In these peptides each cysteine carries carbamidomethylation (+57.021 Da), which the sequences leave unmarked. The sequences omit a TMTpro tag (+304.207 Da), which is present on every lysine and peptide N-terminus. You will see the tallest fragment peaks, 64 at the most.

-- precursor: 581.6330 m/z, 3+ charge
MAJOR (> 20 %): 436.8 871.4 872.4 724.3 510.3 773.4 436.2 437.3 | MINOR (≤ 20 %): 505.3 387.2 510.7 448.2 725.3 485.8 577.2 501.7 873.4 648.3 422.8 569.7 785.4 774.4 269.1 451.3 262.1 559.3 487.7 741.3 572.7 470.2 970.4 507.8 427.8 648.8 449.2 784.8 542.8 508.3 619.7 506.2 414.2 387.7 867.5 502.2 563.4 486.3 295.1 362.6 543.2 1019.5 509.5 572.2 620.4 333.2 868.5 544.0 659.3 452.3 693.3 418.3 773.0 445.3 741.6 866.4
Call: AEPGNVFFEWSR [almost certain, 99%]
Modifications: only the fixed ones | Formula: C75[13C]7H116N18[15N]2O22 | Monoisotopic mass: 1741.8749 Da | Precursor error: +1.3 ppm | Matched intensity: 50% | Species: Streptomyces formicae | Neutral mass: 1741.877 Da | Order taken from the database: A1-E2, P3-G4
Fragment matches: 262.1 y2 | 362.6 y5++ | 387.2 b5++ | 436.2 y6++ | 448.2 y3 | 449.2 y3 iso1 | 485.8 y7++ | 505.3 b2 | 506.2 b2 iso1 | 510.3 b7++ | 542.8 y8++ | 559.3 y4-H2O | 577.2 y4 | 648.3 b9++ | 724.3 y5 | 725.3 y5 iso1 | 741.3 b10++ | 773.4 b5 | 774.4 b5 iso1 | 784.8 b11++ | 871.4 y6 | 970.4 y7 | 1019.5 b7

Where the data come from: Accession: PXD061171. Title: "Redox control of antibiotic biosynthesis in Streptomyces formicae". Organism: Streptomyces formicae. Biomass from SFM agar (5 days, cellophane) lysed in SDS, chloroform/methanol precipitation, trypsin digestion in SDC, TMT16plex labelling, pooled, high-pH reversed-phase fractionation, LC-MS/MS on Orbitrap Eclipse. Conditions of this sample: material: whole-cell biomass; medium: SFM agar; time: 5 days growth. Proteolytic enzyme: trypsin. These are CID spectra acquired on Orbitrap Eclipse. Expect fragment mass errors of up to 0.5 m/z.